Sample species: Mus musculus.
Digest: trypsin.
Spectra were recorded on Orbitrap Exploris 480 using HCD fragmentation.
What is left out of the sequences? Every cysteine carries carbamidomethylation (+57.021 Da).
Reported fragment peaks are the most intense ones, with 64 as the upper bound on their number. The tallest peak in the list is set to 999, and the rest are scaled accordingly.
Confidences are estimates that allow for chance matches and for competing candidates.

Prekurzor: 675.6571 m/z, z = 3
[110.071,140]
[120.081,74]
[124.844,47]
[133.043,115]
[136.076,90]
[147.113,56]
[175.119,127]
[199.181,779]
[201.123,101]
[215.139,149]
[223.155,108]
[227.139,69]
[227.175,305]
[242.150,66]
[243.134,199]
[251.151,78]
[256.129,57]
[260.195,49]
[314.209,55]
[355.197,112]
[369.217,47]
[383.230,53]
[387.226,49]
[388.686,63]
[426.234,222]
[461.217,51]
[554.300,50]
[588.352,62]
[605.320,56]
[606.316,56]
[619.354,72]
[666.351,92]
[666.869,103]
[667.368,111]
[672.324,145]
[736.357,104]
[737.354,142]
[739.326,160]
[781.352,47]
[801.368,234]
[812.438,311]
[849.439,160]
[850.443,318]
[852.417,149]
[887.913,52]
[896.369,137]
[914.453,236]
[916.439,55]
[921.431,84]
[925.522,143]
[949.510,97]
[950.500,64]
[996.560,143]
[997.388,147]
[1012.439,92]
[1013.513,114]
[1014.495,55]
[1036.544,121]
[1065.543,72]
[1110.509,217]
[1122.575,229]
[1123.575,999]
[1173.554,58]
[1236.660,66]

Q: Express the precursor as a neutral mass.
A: First m/z − 1.00728, then × 3: 2023.949 Da.

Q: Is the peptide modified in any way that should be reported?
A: No modifications to list.

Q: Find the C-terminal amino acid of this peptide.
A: R = arginine.

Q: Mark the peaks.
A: 175.12 = y1 +R; 672.32 = y5; 801.37 = y6 +E; 914.45 = y7 +L; 1013.51 = y8 +V; 1173.55 = y9 +C; 887.91 = y14^2+; 251.15 = b2 +HI; 739.33 = b6; 852.42 = b7 +L; 1012.44 = b8 +C; 223.16 = a2; 110.07 = Imm-H; 133.04 = Imm-C(cam)

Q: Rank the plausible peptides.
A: HITEEELCVLESCLHR (0.99)
Another precursor seems to contribute: IISSVIMTEDIK (2+), giving 147.11 = y1; 227.18 = b2; 260.20 = y2; 314.21 = b3; 736.36 = y6; 849.44 = y7; 1122.58 = y10